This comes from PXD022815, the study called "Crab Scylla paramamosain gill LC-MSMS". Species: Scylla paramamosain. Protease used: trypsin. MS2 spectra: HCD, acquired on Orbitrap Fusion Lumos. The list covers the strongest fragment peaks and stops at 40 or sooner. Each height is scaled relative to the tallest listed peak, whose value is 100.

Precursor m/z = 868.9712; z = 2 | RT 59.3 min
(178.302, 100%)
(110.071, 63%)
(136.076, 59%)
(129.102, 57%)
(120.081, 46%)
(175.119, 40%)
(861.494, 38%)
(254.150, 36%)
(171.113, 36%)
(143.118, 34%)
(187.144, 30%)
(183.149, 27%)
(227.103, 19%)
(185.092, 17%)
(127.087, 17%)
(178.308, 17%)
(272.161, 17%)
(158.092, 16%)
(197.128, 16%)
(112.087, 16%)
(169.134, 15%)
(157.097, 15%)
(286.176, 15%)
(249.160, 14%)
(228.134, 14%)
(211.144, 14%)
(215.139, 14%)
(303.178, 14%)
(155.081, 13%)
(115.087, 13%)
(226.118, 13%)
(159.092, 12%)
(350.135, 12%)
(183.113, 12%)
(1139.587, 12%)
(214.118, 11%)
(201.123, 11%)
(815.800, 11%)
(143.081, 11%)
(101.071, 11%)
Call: AVTIAAAYDVQAFIAGR - 90%
Backbone bonds with an ion: 6 of 16 | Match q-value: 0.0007 | Measured neutral mass: 1735.928 Da | Residues the ladder does not order: A1-V2, I4-A7, Y8-D9, V10-I14, A15-G16
What each peak is: 175.12 = y1 | 303.18 = y3 | 861.49 = y8 | 1139.59 = y10 | 171.11 = b2 | 272.16 = b3 | 158.09 = y1-NH3 | 254.15 = b3-H2O | 143.12 = a2 | 214.12 = int AAA | 286.18 = int TIA | 350.14 = int AYD | 101.07 = immonium Q | 112.09 = immonium R-NH3 | 120.08 = immonium F | 136.08 = immonium Y